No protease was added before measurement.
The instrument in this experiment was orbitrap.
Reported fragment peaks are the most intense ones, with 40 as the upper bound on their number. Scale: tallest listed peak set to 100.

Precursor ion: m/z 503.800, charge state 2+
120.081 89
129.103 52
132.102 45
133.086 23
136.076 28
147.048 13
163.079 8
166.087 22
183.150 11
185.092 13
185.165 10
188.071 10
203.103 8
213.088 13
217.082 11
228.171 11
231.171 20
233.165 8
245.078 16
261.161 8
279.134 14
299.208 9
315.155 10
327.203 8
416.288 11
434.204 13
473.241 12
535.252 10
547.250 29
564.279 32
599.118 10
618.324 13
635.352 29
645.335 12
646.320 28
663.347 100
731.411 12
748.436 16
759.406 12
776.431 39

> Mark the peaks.
132.10,y(1)
136.08,imm Y
231.17,y(2)
327.20,int. NVL
434.20,int. YGNV
547.25,b(5)-NH3
564.28,b(5)
635.35,a(6)
645.34,b(6)-H2O
646.32,b(6)-NH3
663.35,b(6)
748.44,a(7)
759.41,b(7)-NH3
776.43,b(7)

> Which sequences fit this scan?
KTYGNVLVL (99%)

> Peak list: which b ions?
b5, b6 and b7.

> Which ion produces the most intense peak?
The ion observed at m/z 663.347 is b(6). It represents the first 6 residues (KTYGNV), charge 1+.